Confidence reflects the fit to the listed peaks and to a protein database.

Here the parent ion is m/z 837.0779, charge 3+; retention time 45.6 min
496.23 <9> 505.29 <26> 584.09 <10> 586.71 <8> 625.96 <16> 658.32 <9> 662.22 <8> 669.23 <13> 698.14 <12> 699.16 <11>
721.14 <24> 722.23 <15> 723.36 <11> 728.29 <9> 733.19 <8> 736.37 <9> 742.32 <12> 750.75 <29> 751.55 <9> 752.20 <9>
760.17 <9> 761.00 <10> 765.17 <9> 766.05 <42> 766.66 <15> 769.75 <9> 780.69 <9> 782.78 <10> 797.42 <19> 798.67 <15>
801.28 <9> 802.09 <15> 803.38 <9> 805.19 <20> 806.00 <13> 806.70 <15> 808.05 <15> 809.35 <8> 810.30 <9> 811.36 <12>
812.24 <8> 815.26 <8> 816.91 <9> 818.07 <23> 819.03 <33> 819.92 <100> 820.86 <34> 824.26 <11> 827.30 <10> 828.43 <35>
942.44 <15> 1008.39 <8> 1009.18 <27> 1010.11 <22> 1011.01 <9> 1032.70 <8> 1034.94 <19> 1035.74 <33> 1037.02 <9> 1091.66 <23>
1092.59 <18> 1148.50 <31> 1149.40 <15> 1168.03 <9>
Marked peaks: 698.14 [y6], 1009.18 [y9 +PDV], 942.44 [y17^2], 1035.74 [y18^2 +W], 1148.50 [y20^2 +II], 766.05 [y20^3], 669.23 [b12^2], 750.75 [b13^2 +Y], 1032.70 [b18^2], 1168.03 [b21^2 +ATV], 797.42 [y7 or b7], 1010.11 [y9 M+1]
Rank 1: NVIIWGNHSSTQYPDVN[+0.9840]HATVR [likely]
Observed mass: 2508.212 Da

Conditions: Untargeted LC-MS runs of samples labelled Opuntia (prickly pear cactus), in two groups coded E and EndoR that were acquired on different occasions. The digest was prepared with trypsin. The experiment used CID for fragmentation. Fragments were measured at unit resolution, so match them within 0.5 m/z.